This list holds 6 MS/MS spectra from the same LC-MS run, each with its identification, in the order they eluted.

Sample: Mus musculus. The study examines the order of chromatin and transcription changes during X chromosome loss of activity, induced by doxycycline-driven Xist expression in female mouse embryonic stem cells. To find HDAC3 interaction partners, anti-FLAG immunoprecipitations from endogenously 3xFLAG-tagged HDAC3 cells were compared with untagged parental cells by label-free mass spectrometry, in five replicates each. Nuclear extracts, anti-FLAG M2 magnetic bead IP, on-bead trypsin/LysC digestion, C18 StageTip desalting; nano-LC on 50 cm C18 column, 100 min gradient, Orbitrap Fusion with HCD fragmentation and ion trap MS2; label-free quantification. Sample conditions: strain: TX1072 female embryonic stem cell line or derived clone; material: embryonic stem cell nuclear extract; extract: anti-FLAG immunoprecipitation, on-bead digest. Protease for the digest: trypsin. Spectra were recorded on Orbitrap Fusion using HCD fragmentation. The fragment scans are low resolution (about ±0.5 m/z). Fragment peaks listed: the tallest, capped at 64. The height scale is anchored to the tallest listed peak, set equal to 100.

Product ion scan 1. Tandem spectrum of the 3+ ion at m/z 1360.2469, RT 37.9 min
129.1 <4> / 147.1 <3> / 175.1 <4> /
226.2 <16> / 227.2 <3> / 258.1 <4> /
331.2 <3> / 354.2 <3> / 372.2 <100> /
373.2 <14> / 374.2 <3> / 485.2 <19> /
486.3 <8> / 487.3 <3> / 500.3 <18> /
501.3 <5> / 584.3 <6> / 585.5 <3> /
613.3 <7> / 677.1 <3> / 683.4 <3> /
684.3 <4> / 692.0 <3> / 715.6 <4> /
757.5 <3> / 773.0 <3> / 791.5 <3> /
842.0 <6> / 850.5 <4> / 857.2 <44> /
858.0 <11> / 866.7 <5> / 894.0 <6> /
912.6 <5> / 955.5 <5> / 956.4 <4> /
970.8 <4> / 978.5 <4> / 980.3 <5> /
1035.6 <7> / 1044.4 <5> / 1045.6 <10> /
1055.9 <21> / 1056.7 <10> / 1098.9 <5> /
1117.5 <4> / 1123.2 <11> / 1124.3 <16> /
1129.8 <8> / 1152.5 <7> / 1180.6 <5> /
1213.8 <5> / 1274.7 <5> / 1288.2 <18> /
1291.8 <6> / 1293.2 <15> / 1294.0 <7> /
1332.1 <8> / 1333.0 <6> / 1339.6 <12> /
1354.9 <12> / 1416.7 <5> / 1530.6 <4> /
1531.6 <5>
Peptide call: KMAPPPKEVEEDSEDEEM(ox)SEDEDDSSGEEEVVIPQK
Probability correct: 0.85
Alternative assignments: other (0.15)
Peak identities:
mz,ion
147.1,y1 +K
372.2,y3 +PQ
485.2,y4 +I
584.3,y5 +V
683.4,y6 +V
1416.7,y13
1531.6,y14 +D
331.2,b3 +KMA
978.5,b9
842.0,b15²⁺
1044.4,b18²⁺ +EEM(ox)
1152.5,b20²⁺ +SE
1274.7,b22²⁺ +DE
1332.1,b23²⁺ +D
258.1,y2-NH3
354.2,y3-H2O
373.2,y3 13C
486.3,y4 13C
585.5,y5 13C

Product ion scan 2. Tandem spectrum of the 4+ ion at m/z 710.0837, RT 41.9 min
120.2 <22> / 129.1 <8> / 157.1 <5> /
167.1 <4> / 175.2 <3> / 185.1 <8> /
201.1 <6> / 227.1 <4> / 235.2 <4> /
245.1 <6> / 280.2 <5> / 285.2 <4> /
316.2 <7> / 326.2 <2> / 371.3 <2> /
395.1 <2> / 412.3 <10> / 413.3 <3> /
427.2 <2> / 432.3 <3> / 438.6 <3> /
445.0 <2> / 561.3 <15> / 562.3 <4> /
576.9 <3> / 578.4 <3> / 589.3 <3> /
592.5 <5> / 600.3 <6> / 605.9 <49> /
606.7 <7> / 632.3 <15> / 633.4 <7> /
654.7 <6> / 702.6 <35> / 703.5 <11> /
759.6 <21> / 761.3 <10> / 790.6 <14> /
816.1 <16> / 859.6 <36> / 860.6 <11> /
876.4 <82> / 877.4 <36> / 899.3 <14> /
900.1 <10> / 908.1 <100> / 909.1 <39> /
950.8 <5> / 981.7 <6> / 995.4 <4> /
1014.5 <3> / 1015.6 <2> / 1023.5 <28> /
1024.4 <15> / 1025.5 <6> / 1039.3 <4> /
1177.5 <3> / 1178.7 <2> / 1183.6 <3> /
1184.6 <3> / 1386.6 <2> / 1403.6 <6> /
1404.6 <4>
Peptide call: RQFEAEDFPSLNPEYEREPNQNK
Probability correct: 0.99
Peak identities:
mz,ion
600.3,y5
1014.5,y8 +ERE
1177.5,y9 +Y
589.3,y9²⁺
1403.6,y11 +PE
702.6,y11²⁺
759.6,y12²⁺ +N
816.1,y13²⁺ +L
859.6,y14²⁺ +S
908.1,y15²⁺ +P
605.9,y15³⁺
981.7,y16²⁺ +F
285.2,b2 +RQ
432.3,b3 +F
561.3,b4 +E
632.3,b5 +A
761.3,b6 +E
876.4,b7 +D
1023.5,b8 +F
371.3,y3-H2O
1386.6,y11-NH3
995.4,a8
129.1,a1 or y1-H2O
899.3,y15-H2O²⁺ or y15-NH3²⁺
120.2,Imm-F
562.3,b4 13C
633.4,b5 13C
877.4,b7 13C
1015.6,y8 13C
1024.4,b8 13C
1178.7,y9 13C
1404.6,y11 13C

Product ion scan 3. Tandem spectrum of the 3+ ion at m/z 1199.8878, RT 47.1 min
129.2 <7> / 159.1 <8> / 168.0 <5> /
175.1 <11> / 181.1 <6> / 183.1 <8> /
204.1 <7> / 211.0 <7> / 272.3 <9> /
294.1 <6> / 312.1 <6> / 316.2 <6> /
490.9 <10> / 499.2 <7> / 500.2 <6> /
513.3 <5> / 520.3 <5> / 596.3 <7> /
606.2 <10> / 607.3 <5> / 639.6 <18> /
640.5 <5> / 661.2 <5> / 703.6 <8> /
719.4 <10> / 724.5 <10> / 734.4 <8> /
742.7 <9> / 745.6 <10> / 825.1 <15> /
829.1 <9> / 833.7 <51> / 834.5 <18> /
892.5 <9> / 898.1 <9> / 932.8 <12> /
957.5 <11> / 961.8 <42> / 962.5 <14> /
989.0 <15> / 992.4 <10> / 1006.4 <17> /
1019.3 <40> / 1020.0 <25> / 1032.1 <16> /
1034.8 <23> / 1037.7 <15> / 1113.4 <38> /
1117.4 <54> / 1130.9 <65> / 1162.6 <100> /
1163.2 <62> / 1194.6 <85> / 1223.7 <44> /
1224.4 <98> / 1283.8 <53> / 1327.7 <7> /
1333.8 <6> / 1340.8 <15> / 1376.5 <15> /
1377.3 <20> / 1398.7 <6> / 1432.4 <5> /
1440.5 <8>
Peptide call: IPTYEDQWSYYDDKQPYQPRPFENQHPR
Probability correct: 0.90
Peak identities:
mz,ion
175.1,y1 +R
272.3,y2 +P
639.6,y10²⁺
703.6,y11²⁺ +Q
833.7,y13²⁺ +PY
961.8,y15²⁺ +KQ
1019.3,y16²⁺ +D
1376.5,y21²⁺
1440.5,y22²⁺ +Q
211.0,b2 +IP
312.1,b3 +T
719.4,b6 +YED
520.3,y4-NH3
294.1,b3-H2O
183.1,a2
1006.4,y8-H2O or b16-H2O²⁺
1162.6,y27³⁺ or y9-H2O
159.1,Imm-W

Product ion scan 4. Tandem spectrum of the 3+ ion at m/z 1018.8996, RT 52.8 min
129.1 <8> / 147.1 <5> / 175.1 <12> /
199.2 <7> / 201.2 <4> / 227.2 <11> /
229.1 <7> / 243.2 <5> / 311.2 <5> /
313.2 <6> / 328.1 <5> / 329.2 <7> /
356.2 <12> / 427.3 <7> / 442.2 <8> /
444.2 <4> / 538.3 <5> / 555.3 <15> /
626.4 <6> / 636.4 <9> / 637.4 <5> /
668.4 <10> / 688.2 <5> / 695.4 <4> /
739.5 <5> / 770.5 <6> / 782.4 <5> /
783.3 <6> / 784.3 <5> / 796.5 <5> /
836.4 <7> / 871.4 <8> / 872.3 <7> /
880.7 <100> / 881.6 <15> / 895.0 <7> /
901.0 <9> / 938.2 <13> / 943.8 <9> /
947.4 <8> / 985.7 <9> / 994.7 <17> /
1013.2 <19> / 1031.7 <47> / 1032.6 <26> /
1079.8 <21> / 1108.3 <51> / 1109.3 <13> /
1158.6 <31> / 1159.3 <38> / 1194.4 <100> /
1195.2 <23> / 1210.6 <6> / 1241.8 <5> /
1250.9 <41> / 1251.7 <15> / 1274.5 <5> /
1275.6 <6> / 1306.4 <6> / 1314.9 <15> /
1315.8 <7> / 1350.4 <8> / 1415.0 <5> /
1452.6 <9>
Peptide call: LLEAQIATGGIIDPVHSHRVPVDVAYKR
Probability correct: 0.99
Peak identities:
mz,ion
175.1,y1 +R
636.4,y5
947.4,y8 +PVD
782.4,y13²⁺
880.7,y15²⁺ +PV
938.2,y16²⁺ +D
994.7,y17²⁺ +I
1079.8,y19²⁺ +GI
1108.3,y20²⁺ +G
1158.6,y21²⁺ +T
1194.4,y22²⁺ +A
796.5,y22³⁺
1250.9,y23²⁺ +I
1314.9,y24²⁺ +Q
1350.4,y25²⁺ +A
1415.0,y26²⁺ +E
943.8,y26³⁺
227.2,b2 +LL
356.2,b3 +E
427.3,b4 +A
555.3,b5 +Q
668.4,b6 +I
739.5,b7 +A
1210.6,b23²⁺
985.7,y17-H2O²⁺
1241.8,y23-H2O²⁺
538.3,b5-NH3
199.2,a2
328.1,a3
1013.2,precursor-H2O³⁺
637.4,y5 13C

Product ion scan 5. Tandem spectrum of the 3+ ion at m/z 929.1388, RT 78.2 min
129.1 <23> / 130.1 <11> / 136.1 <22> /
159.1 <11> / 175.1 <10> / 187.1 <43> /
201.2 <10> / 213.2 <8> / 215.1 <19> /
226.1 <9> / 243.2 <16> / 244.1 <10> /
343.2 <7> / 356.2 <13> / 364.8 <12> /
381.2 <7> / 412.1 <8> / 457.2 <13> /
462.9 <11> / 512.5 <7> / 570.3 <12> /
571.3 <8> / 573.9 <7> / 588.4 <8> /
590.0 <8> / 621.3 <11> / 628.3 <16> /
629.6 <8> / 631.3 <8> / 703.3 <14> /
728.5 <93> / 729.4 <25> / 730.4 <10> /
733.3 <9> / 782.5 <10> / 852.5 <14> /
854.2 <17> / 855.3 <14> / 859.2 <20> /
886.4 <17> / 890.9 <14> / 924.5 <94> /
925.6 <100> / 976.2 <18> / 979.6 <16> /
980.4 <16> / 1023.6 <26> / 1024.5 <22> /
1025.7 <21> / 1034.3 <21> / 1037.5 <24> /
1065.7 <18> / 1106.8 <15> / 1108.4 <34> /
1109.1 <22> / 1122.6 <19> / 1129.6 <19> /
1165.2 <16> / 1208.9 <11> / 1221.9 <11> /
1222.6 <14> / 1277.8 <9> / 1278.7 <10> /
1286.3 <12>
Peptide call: TIQNLYDLDEDDDIVVPVPPKQMK
Probability correct: 0.90
Peak identities:
mz,ion
631.3,y5
728.5,y6 +P
364.8,y6²⁺
924.5,y8 +PV
462.9,y8²⁺
1023.6,y9 +V
512.5,y9²⁺
1122.6,y10 +V
1108.4,y19²⁺
1165.2,y20²⁺ +L
1286.3,y22²⁺ +QN
215.1,b2 +TI
343.2,b3 +Q
457.2,b4 +N
570.3,b5 +L
129.1,y1-H2O
187.1,a2
733.3,b6 or y13²⁺
136.1,Imm-Y
729.4,y6 13C

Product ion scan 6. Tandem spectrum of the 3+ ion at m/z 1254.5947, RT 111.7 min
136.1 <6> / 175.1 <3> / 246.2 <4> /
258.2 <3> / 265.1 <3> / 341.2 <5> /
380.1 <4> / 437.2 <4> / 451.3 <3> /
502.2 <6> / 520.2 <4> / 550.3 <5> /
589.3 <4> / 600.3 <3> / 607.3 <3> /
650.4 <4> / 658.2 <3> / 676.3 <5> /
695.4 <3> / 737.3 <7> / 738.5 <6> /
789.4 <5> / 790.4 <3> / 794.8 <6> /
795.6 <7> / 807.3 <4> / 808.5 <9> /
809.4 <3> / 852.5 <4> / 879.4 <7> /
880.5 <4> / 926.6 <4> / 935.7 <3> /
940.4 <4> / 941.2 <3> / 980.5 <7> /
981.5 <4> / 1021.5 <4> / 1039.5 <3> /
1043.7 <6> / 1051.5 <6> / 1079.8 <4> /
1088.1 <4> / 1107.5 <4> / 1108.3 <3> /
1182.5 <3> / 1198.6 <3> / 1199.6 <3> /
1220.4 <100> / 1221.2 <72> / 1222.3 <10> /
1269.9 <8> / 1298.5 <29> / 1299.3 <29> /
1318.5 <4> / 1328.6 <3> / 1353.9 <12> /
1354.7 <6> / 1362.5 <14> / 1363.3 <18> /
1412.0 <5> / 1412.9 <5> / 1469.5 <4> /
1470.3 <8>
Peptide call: EYGSTSSIDVQGVPEQSFFDILNEFRSEQPEAR
Probability correct: 0.90
Peak identities:
mz,ion
175.1,y1 +R
246.2,y2 +A
600.3,y5 +QPE
852.5,y14²⁺
1220.4,y20²⁺
1269.9,y21²⁺ +V
1298.5,y22²⁺ +G
437.2,b4
940.4,b9
1039.5,b10 +V
607.3,b6-H2O
807.3,b8-H2O
265.1,a2
1362.5,y11 or y23²⁺
136.1,Imm-Y
941.2,b9 13C